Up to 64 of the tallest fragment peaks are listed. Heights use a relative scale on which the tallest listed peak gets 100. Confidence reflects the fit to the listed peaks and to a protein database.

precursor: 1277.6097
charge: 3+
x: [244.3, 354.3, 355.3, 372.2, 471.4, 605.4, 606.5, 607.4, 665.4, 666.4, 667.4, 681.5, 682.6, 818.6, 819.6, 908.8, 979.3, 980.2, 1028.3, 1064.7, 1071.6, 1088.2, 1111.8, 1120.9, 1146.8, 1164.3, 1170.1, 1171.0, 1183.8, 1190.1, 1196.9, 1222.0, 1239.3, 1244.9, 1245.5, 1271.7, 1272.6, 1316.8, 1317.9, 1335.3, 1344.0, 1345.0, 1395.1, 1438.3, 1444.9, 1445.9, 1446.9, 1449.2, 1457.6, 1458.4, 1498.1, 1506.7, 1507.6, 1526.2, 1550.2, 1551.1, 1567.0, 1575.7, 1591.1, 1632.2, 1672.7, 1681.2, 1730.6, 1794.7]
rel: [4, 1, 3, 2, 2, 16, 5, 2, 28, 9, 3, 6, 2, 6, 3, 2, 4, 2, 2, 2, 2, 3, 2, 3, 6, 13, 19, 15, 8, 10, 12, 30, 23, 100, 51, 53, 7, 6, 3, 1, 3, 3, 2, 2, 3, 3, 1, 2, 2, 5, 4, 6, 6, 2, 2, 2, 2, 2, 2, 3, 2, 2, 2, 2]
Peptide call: SPQNS[Phospho]HSHSTPSSSVRPN[Deamidated]SPSPTALAFGDHPIVQPK isolated at M+1, 0.35; else S[Phospho]PQNSHSHSTPSSSVRPNSPSPTALAFGDHPIVQPK isolated at M+2, 0.20; else SPQN[Deamidated]S[Phospho]HSHSTPSSSVRPNSPSPTALAFGDHPIVQPK isolated at M+1, 0.05
Interpreted peaks for the leading candidate:
y2 244.3
y3-17 355.3
y3 372.2
y4 471.4
y6 681.5
y6 13C 682.6
y7 818.6
y7 13C 819.6
b32-98^3 1088.2
b21-18^2 1111.8
prec-98^3 1244.9
prec-18^3 1271.7
b13-98 1316.8
b13-98 13C 1317.9
b28^2 1449.2
b30-98^2 1526.2
y15 1591.1

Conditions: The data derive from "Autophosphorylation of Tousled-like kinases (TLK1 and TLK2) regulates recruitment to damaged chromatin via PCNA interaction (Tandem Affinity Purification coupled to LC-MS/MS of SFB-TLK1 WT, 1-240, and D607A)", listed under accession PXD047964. The sample was prepared from Homo sapiens. SFB-tagged TLK1 baits purified by streptavidin then S-protein agarose from HEK293T lysates; short in-gel trypsin digestion, C18 desalting; nanoLC on CSH C18 column, Orbitrap Fusion Lumos, data-dependent top-10 HCD. Sample conditions: strain: HEK293T; material: cells; treatment: tandem affinity purification with SFB-TLK1 bait; extract: streptavidin and S-protein affinity purified complexes. The digesting enzyme was trypsin. Tandem mass spectra were obtained on Orbitrap Fusion Lumos. Fragment tolerance: 0.5 m/z.